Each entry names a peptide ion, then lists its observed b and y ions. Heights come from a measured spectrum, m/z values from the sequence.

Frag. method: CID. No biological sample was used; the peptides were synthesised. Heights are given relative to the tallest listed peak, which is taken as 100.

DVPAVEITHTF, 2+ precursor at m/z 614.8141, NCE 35
215.1026[2] b2
267.1339[3] y2
383.1925[1] b4
404.1928[6] y3
482.2609[4] b5
505.2405[3] y4
507.7664[100] y9++
532.2745[3] b10++
724.3876[2] b7
747.3672[7] y6
825.4352[8] b8
846.4356[2] y7
962.4942[5] b9
1014.5255[9] y9
1063.5419[3] b10

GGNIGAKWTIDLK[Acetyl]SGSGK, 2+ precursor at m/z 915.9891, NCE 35
342.1772[3] b4
348.1878[6] y4
399.1987[3] b5
435.2198[27] y5
443.2325[3] b9++
470.2358[10] b6
473.7638[1] y9++
524.2877[5] y10++
557.2880[2] b11++
598.3307[22] b7
605.3253[14] y6
617.3273[1] y11++
681.3748[11] y12++
698.8828[6] b13++
716.8934[2] y13++
718.4094[60] y7
742.3988[2] b14++
745.4041[14] y14++
770.9095[4] b15++
784.4100[39] b8
801.9461[12] y15++
814.4255[5] b16++
833.4363[42] y8
842.9363[10] b17++
858.9676[13] y16++
885.4577[18] b9
887.4783[32] y17++
946.5204[23] y9
998.5418[20] b10
1047.5681[57] y10
1113.5687[36] b11
1226.6528[10] b12
1233.6473[100] y11
1361.7423[23] y12
1396.7583[21] b13
1432.7794[8] y13
1483.7904[7] b14
1489.8009[19] y14
1540.8118[2] b15
1627.8439[6] b16
1684.8654[4] b17

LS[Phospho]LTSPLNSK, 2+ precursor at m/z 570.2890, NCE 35
234.1448[9] y2
279.6659[1] y5++
281.0897[15] b2
348.1878[15] y3
373.7058[3] y7++
394.1738[4] b3
430.2478[7] y8++
461.2718[5] y4
495.2214[10] b4
513.7470[5] y9++
558.3246[100] y5
582.2535[3] b5
645.3566[91] y6
746.4043[74] y7
792.3903[2] b7
859.4883[30] y8
906.4332[4] b8
993.4653[2] b9
1026.4867[7] y9

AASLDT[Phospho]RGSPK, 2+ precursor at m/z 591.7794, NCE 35
230.1135[12] b3
244.1656[91] y2
272.6637[3] y5++
331.1976[23] y3
343.1976[5] b4
363.1707[8] y6++
388.2191[15] y4
398.1735[2] b7++
420.6842[5] y7++
426.6842[4] b8++
458.2245[38] b5
470.2002[8] b9++
477.2262[29] y8++
518.7266[13] b10++
520.7422[100] y9++
544.3202[73] y5
556.2608[24] y10++
639.2385[2] b6
725.3342[36] y6
795.3397[17] b7
840.3611[16] y7
852.3611[23] b8
939.3931[98] b9
953.4452[5] y8
1036.4459[8] b10
1040.4772[7] y9

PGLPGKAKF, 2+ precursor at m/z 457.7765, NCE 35
155.0815[31] b2
166.0863[3] y1
268.1656[36] b3
294.1812[3] y2
324.1974[5] y6++
365.2183[5] y3
375.2371[43] b8++
380.7394[6] y7++
409.2502[3] y8++
550.3348[7] y5
621.3719[3] b7
647.3875[100] y6
749.4669[5] b8
760.4716[5] y7
817.4930[6] y8

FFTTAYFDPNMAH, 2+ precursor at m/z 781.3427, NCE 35
295.1441[4] b2
358.1544[1] y3
396.1918[5] b3
497.2395[2] b4
533.2266[5] y9++
568.2766[17] b5
569.2501[45] y5
583.7504[2] y10++
634.2742[10] y11++
684.2770[39] y6
707.8085[1] y12++
731.3399[15] b6
831.3454[71] y7
878.4083[8] b7
993.4352[18] b8
994.4088[100] y8
1065.4458[22] y9
1166.4935[16] y10
1204.5310[3] b10
1267.5413[13] y11
1335.5714[1] b11
1406.6085[3] b12

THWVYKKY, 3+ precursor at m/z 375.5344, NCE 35
182.0812[35] y1
239.1139[60] b2
301.1708[15] y4++
310.1761[15] y2
350.7050[20] y5++
425.1932[10] b3
438.2711[30] y3
443.7447[85] y6++
472.2610[95] b7++
512.2742[100] y7++
524.2616[25] b4
601.3344[20] y4

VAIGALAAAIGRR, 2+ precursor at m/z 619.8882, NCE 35
175.1190[7] y1
284.1969[5] b3
322.2036[7] y6++
331.2201[3] y2
341.2183[10] b4
357.7221[8] y7++
388.2415[14] y3
412.2554[31] b5
414.2641[15] y8++
449.7827[15] y9++
478.2934[33] y10++
501.3256[17] y4
525.3395[31] b6
532.8324[7] b12++
534.8354[100] y11++
570.3540[36] y12++
572.3627[37] y5
596.3766[30] b7
643.3998[30] y6
667.4138[24] b8
714.4370[51] y7
738.4509[21] b9
827.5210[32] y8
851.5349[20] b10
898.5581[9] y9
908.5564[2] b11
955.5796[24] y10
1064.6575[75] b12
1068.6637[5] y11

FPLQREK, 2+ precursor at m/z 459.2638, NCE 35
147.1128[1] y1
245.1284[7] b2
321.6897[6] b5++
337.2032[12] y5++
358.2125[3] b3
385.7296[100] y6++
432.2565[8] y3
486.2711[1] b4
560.3151[14] y4
642.3722[4] b5
673.3992[24] y5
770.4519[6] y6
771.4148[7] b6

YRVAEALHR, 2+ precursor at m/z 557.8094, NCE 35
175.1190[29] y1
312.1779[6] y2
320.1717[19] b2
398.2272[4] y7++
402.2242[6] b7++
419.2401[8] b3
425.2619[12] y3
470.7536[17] b8++
476.2778[12] y8++
490.2773[6] b4
496.2990[73] y4
619.3198[58] b5
625.3416[15] y5
690.3569[8] b6
696.3787[33] y6
795.4471[71] y7
803.4410[44] b7
940.4999[100] b8

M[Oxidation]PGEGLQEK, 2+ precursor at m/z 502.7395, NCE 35
245.0954[29] b2
276.1554[16] y2
302.1169[5] b3
404.2140[21] y3
429.2218[26] y8++
431.1595[21] b4
488.1810[13] b5
517.2980[16] y4
574.3195[53] y5
601.2650[5] b6
703.3621[24] y6
729.3236[8] b7
760.3835[100] y7
857.4363[24] y8
858.3662[18] b8

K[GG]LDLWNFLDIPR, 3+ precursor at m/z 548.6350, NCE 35
175.1190[2] y1
272.1717[10] y2
307.1870[7] y5++
356.2292[4] b2
380.7213[15] y6++
385.2558[21] y3
385.7134[4] b5++
437.7427[11] y7++
442.7349[15] b6++
471.2562[3] b3
500.2827[100] y4
516.2691[76] b7++
530.7823[30] y8++
572.8111[54] b8++
584.3402[5] b4
613.3668[57] y5
630.3246[21] b9++
644.8379[2] y10++
686.8666[13] b10++
701.3799[5] y11++
735.3930[1] b11++
760.4352[11] y6
770.4196[10] b5
874.4781[2] y7
884.4625[12] b6
1031.5309[8] b7

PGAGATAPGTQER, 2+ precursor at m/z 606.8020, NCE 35
226.1186[4] b3
283.1401[4] b4
304.1616[1] y2
344.1747[2] y6++
354.1772[19] b5
379.6932[2] y7++
432.2201[3] y3
455.2249[6] b6
494.2463[1] y10++
526.2620[25] b7
529.7649[12] y11++
533.2678[1] y4
590.2892[35] y5
687.3420[100] y6
758.3792[27] y7
859.4268[29] y8
930.4639[6] y9
987.4854[7] y10
1038.4851[2] b12
1058.5225[5] y11